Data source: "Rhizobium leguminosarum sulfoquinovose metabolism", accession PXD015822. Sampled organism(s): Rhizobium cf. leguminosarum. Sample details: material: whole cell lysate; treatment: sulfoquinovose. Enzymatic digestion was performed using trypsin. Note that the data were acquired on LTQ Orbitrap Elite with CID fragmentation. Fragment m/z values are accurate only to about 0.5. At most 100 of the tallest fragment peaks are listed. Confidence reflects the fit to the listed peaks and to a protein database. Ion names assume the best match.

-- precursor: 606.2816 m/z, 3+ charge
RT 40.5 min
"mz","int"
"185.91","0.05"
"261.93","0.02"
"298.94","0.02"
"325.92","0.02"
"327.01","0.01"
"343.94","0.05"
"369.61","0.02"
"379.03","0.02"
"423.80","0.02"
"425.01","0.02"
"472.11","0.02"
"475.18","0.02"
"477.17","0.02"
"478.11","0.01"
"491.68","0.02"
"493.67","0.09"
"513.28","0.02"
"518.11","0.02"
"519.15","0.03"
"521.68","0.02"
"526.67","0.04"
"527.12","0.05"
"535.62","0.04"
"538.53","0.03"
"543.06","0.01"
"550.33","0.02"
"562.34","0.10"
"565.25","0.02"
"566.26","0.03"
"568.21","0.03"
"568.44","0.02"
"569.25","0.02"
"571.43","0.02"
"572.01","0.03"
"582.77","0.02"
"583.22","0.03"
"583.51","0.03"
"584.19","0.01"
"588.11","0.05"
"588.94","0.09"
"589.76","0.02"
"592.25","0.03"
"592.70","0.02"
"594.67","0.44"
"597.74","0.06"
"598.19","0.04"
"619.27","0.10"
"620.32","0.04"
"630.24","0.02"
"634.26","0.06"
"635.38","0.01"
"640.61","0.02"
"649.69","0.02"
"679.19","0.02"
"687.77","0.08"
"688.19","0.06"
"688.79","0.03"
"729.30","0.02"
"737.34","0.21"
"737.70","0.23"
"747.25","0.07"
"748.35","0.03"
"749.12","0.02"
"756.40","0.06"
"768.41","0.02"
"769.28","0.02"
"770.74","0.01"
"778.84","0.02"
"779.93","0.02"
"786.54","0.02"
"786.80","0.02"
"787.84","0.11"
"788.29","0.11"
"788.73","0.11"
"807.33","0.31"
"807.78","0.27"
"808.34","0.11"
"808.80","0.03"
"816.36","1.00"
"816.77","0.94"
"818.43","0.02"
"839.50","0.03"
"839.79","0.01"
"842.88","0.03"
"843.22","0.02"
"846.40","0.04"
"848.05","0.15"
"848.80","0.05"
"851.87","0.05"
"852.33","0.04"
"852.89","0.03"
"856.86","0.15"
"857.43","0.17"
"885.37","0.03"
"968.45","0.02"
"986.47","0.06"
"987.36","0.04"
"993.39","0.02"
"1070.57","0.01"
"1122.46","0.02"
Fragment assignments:
519.15,y4
634.26,y5
747.25,y6
846.40,y7
687.77,y11²⁺
737.70,y12²⁺
787.84,y13²⁺
816.36,y14²⁺
851.87,y15²⁺
592.25,b11²⁺
807.78,y14-H2O²⁺ or y14-NH3²⁺
635.38,y5 isotope
748.35,y6 isotope
Candidates, best first:
#1 NAGTVDHEFVLDQEDK (high)
Modified residues: none
Formula: C77H117N21O30
Precursor error: -2.5 ppm
Bond coverage: 9 of 15
Neutral mass: 1815.823 Da